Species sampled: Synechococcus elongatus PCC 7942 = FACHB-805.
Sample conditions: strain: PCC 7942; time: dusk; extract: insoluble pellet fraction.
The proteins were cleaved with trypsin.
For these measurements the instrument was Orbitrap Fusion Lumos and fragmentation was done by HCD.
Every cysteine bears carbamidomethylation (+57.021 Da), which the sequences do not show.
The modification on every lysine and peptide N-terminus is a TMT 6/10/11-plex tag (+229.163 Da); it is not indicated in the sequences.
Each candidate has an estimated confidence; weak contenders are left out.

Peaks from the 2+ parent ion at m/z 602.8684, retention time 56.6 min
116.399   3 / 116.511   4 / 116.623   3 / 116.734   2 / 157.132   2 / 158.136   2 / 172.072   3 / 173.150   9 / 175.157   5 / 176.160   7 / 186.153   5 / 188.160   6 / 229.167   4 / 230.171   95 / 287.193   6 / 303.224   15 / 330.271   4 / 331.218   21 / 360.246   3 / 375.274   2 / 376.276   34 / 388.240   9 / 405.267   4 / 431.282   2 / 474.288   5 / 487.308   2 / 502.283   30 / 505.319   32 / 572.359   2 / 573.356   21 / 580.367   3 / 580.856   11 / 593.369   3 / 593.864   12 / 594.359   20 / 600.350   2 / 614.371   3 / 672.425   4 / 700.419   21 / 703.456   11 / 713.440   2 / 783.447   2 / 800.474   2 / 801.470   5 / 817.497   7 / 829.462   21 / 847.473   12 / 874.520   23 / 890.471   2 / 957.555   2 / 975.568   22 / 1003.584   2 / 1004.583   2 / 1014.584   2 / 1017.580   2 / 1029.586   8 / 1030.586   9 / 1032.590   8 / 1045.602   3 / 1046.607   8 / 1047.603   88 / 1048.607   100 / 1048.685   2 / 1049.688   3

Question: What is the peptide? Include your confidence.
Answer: TGNVVEK (0.99)

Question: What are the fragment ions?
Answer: cleaved tag = 230.171; a1 = 303.224; b1 = 331.218; a2 = 360.246; y1 = 376.276; b2 = 388.240; a3 = 474.288; y2-H2O = 487.308; b3 = 502.283; y2 = 505.319; parent-H2O^2 = 593.864; parent-NH3^2 = 594.359; a5 = 672.425; b5 = 700.419; y4 = 703.456; y5-NH3 = 800.474; a6 = 801.470; y5 = 817.497; b6 = 829.462; y6 = 874.520

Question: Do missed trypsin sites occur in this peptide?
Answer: No missed cleavages.

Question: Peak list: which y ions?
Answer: y1, y2, y4, y5 and y6.

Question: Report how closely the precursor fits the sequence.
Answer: Since the calculated m/z is 602.8687, the error works out to -0.5 ppm.